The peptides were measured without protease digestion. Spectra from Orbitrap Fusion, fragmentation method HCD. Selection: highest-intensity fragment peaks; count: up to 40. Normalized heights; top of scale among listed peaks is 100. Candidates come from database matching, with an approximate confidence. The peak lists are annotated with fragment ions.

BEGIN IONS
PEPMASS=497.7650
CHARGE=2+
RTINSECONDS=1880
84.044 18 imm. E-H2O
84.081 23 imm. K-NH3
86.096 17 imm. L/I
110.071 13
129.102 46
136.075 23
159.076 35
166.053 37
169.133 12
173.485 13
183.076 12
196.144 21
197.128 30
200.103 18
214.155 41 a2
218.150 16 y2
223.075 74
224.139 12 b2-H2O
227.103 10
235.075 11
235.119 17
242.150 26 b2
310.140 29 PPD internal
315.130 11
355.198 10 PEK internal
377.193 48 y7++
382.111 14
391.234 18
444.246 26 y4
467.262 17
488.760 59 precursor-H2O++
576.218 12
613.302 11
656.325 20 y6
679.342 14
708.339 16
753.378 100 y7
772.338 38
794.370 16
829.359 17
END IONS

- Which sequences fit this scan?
  QLPPDPEKA
How sure: 0.99